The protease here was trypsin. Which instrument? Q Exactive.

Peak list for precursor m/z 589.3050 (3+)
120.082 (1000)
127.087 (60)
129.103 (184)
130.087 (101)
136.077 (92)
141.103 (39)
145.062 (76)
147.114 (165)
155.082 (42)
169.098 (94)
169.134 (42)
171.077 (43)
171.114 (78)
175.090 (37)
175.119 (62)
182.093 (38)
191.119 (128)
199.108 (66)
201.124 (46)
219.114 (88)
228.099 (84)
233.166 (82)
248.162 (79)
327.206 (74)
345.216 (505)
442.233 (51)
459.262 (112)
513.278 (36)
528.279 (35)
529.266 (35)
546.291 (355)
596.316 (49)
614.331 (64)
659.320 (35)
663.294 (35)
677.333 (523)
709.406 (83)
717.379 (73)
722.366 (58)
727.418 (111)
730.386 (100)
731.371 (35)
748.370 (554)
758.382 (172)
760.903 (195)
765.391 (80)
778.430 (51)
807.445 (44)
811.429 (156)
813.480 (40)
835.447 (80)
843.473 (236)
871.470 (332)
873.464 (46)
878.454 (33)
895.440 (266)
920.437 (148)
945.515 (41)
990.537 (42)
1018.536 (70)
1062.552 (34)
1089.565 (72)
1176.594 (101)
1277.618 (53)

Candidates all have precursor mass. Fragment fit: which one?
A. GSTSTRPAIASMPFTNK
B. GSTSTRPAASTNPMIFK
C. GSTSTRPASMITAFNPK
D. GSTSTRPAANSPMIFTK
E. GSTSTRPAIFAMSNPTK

Candidate E. Matched b and y ions stand at 9 for A, 7 for B, 7 for C, 8 for D and 16 for E.

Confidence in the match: 99%
Ion assignments: y1 147.114 | y2 248.162 | y3 345.216 | y4 459.262 | y5 546.291 | y6 677.333 | y7 748.370 | y8 895.440 | y13++ 717.379 | y14++ 760.903 | y15++ 811.429 | b2 145.062 | b8 758.382 | b9 871.470 | b10 1018.536 | b11 1089.565 | y1-H2O 129.103 | y1-NH3 130.087 | y3-H2O 327.206 | y4-NH3 442.233 | y5-H2O 528.279 | y5-NH3 529.266 | y6-H2O 659.320 | b3-H2O 228.099 | a8 730.386 | a9 843.473 | a10 990.537 | PA-CO internal 141.103 | PA internal 169.098 | PT-CO internal 171.114 | FA-CO internal 191.119 | PT internal 199.108 | FA internal 219.114 | imm. F 120.082